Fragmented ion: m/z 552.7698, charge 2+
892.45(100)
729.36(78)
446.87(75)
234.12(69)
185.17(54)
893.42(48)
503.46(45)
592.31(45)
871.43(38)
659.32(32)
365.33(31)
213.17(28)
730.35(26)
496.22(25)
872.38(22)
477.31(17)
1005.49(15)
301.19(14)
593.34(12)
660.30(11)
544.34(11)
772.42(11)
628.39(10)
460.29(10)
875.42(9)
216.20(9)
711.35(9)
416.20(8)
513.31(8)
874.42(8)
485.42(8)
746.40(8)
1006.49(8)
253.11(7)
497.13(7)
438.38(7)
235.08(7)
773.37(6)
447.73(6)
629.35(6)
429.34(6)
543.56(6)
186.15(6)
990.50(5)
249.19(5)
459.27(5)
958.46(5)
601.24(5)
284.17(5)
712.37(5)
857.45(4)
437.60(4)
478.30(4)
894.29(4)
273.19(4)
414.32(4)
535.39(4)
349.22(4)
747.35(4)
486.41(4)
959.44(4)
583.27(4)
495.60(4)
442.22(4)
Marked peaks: 185.17 -> a2, 213.17 -> b2, 216.20 -> y2-H2O, 234.12 -> y2, 349.22 -> y3, 365.33 -> y6^2, 446.87 -> y7^2, 459.27 -> y4-H2O, 460.29 -> y4-NH3, 477.31 -> y4, 478.30 -> y4 iso1, 503.46 -> y8^2, 513.31 -> b4, 592.31 -> y5, 593.34 -> y5 iso1, 628.39 -> b5, 711.35 -> y6-H2O, 729.36 -> y6, 730.35 -> y6 iso1, 871.43 -> b7, 872.38 -> b7 iso1, 874.42 -> y7-H2O, 875.42 -> y7-NH3, 892.45 -> y7, 893.42 -> y7 iso1, 958.46 -> b8, 959.44 -> b8 iso1, 1005.49 -> y8, 1006.49 -> y8 iso1
Top candidate: VLYHDQDSK
Confidence in the match: 99%
Runners-up: none
Modified residues: none
Chemical formula: C48H73N13O17
Calculated mass: 1103.5247 Da
Explained intensity: 75%
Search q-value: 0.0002

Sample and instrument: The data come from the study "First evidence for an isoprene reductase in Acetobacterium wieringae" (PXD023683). Experimental condition: organism: enrichment culture (Acetobacterium wieringae and Comamonas sp.); material: cells; medium: H2/bicarbonate minimal medium; treatment: no isoprene; time: 10 days. Digest: trypsin. Acquisition details: instrument Orbitrap Fusion Lumos, fragmentation HCD. Fragment tolerance: 0.5 m/z.